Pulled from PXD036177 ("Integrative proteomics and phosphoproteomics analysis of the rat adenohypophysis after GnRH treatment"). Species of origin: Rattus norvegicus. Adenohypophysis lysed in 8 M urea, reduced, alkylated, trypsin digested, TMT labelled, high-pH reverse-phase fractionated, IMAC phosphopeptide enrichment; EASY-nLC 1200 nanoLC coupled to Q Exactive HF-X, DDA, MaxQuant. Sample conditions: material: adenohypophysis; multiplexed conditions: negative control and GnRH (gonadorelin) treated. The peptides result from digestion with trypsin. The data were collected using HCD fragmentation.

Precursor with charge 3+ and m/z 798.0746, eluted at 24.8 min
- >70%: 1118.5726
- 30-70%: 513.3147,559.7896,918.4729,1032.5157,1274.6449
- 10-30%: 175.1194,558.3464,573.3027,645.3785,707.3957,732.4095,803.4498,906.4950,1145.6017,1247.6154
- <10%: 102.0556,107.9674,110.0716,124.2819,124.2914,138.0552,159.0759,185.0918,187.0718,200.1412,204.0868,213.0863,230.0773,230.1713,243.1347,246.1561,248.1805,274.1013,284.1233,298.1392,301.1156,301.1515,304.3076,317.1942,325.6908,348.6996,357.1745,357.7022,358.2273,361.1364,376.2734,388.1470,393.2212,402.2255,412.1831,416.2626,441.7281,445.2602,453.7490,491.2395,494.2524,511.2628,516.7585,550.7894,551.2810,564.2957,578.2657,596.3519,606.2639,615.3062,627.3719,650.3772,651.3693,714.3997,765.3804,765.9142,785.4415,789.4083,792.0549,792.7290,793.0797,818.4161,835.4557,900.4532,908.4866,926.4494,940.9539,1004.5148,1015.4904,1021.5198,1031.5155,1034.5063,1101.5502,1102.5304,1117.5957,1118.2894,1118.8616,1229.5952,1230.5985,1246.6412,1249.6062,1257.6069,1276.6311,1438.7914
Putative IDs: {"[TMT6plex]-QSLSSADNLEPDAQGHPVAAR": "firm"}
Mods: a TMT 6/10/11-plex tag on the N-terminus
Calculated mass: 2391.1982 Da
Mass error: +1.6 ppm
Matched intensity: 80%
Bonds covered: 20 of 20
From protein: Brefeldin A-inhibited guanine nucleotide-exchange protein 2 (Arfgef2, Q7TSU1)
Organism: Rattus norvegicus
Residues the ladder does not order: none
Fragment annotation: imm(E) (102.06), imm(H) (110.07), SA internal (159.08), y1 (175.12), PD-CO internal (185.09), AD internal (187.07), PD internal (213.09), DN internal (230.08), tag ion (230.17), LE internal (243.13), y2 (246.16), SAD internal (274.10), PDA internal (284.12), ADN internal (301.12), y3 (317.19), y6++ (325.69), NLE internal (357.17), b1 (358.23), SSAD internal (361.14), SADN internal (388.15), PDAQ internal (412.18), y4 (416.26), b2 (445.26), y9++ (453.75), y10++ (511.26), y5 (513.31), y11-H2O++ (550.79), y11-NH3++ (551.28), b3 (558.35), y11++ (559.79), PDAQGH internal (606.26), y12-H2O++ (615.31), b4-H2O (627.37), b4 (645.38), y6 (650.38), y7 (707.40), b5-H2O (714.40), b5 (732.41), b6-H2O (785.44), b6 (803.45), y8 (835.46), y9 (906.50), b7 (918.47), b8-NH3 (1015.49), y10 (1021.52), b8 (1032.52), y11-NH3 (1101.55), y11 (1118.57), b9 (1145.60), y12-H2O (1229.60), y12-NH3 (1230.60), y12 (1247.62), b10-NH3 (1257.61), b10 (1274.64)